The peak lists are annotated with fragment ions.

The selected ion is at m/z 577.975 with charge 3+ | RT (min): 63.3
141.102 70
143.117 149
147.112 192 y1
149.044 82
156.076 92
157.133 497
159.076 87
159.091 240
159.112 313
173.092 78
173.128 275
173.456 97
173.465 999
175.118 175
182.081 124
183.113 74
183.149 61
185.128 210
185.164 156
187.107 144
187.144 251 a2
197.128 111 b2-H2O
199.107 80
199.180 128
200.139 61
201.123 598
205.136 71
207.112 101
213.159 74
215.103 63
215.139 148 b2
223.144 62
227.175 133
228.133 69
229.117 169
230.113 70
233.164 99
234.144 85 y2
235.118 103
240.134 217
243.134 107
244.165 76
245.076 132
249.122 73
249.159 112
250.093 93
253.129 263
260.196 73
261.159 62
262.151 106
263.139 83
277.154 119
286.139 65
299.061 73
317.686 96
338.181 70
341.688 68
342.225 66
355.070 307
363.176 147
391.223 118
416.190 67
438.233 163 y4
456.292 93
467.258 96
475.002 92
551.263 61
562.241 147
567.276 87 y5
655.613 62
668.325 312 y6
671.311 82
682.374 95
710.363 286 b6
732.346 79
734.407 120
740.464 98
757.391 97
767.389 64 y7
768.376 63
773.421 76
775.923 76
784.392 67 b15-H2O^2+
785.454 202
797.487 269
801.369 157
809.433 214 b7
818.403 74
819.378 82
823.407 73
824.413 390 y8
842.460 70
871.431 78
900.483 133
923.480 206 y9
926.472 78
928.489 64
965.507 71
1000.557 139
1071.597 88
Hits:
#1 TLIHNMVVGVTEGFSK - 0.99
Elemental formula: C77H126N20O23S
Monoisotopic mass: 1730.9025 Da
Matched intensity: 19%
Backbone bonds with an ion: 10 of 15
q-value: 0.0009
Measured neutral mass: 1730.903 Da
Residues whose order the peaks leave open: T1-L2, I3-M6, G13-F14

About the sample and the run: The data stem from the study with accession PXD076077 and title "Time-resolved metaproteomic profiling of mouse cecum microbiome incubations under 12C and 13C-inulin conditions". Digestion enzyme: trypsin. For these measurements the instrument was Orbitrap Fusion and fragmentation was done by HCD.